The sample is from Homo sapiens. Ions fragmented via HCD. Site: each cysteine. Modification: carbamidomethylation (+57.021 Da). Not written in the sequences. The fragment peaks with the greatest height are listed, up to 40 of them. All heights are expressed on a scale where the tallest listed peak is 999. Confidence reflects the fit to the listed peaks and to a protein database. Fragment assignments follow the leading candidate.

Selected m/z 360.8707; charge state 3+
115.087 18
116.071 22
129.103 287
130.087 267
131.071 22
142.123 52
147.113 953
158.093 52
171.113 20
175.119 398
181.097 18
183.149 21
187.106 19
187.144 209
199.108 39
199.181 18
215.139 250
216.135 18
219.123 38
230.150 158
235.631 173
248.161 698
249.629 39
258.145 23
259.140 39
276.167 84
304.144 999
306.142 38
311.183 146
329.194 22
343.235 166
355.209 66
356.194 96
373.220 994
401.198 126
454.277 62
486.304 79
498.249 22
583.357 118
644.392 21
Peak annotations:
ion	m/z
y1 +R	175.119
y2 +T	276.167
y3 +P	373.220
y4 +L	486.304
y5 +P	583.357
b2 +RM[Oxidation]	304.144
b3 +P	401.198
b4 +P	498.249
b4++	249.629
y1-NH3	158.093
y2-NH3	259.140
y3-H2O	355.209
y3-NH3	356.194
b6-CH4SO	644.392
int(PT-CO)	171.113
int(PT-H2O)	181.097
int(PT)	199.108
Peptide call: RM[Oxidation]PPPLPTR [very high]
Theoretical neutral mass: 1079.5910 Da | Precursor mass error: -0.7 ppm | Matched intensity: 47% | Bond coverage: 7 of 8 | Species: Homo sapiens | Order not fixed by the main ion series: R1-M2